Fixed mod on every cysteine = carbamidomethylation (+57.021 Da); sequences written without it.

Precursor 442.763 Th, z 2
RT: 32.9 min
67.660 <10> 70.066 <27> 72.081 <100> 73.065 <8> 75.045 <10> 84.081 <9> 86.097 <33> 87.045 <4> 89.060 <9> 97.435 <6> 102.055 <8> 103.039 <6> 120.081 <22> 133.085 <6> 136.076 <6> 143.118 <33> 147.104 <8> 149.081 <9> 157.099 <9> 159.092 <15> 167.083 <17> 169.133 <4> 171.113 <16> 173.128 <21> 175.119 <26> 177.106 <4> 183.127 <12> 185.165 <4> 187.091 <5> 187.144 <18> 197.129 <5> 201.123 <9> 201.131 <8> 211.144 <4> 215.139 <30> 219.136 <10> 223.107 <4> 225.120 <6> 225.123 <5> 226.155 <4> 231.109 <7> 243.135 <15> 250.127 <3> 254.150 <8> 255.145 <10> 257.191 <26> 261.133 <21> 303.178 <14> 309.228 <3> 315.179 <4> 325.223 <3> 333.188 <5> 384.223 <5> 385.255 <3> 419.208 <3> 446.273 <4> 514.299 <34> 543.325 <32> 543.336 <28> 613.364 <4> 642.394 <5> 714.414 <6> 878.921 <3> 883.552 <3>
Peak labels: [(175.12, "y1 +R"), (333.19, "y3 +TG"), (446.27, "y4 +L"), (543.33, "y5 +P"), (642.39, "y6 +V"), (243.14, "b2 +EI"), (315.18, "y3-H2O"), (225.12, "b2-H2O"), (102.06, "a1"), (215.14, "a2"), (70.07, "immonium P"), (72.08, "immonium V"), (86.10, "immonium L/I")]
Matches:
- EIVPLTGR: secure
Theoretical neutral mass: 883.5127 Da
Backbone bonds with an ion: 5 of 7
Source protein: Hydroperoxide lyase (hpl, Q8L6G1)
Location: 493-500
Precursor neutral mass: 883.511 Da
Order taken from the database: E1-I2, T6-G7

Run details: Recorded for this sample: organism: Physcomitrella patens. The protein sample was treated with trypsin for digestion. The mass spectrometer was Q Exactive.